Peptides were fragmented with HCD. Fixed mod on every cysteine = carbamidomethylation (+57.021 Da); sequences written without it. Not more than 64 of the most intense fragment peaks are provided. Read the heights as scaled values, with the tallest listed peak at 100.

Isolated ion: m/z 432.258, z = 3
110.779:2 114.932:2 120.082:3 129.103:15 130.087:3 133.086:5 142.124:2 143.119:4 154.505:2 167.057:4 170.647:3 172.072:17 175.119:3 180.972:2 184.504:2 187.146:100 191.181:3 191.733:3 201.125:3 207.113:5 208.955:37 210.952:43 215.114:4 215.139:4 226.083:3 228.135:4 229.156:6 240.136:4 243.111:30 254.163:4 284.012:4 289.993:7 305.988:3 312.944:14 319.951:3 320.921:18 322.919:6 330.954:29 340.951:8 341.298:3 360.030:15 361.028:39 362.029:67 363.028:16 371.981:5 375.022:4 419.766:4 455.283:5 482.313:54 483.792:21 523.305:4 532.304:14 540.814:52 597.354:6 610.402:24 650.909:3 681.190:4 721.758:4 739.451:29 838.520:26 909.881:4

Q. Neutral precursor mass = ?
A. M = (m/z − 1.00728) × 3 = 1293.752 Da.

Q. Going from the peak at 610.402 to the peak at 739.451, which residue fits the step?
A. Gap: 129.049 | Match: glutamate (E) | Residue mass: 129.043

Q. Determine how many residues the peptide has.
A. Peptide length = 12 residues.

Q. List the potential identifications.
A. TLNGAVEKPRPL [99%]

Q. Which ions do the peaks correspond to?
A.
mz,ion
187.146,a2
482.313,y4
540.814,y10++
243.111,internal NGA
739.451,y6
838.520,y7
610.402,y5
483.792,y9++
172.072,internal NG
532.304,y10-NH3++
597.354,y11++
229.156,y2
455.283,y8++
419.766,y7++
215.139,b2
254.163,internal PR
228.135,internal LN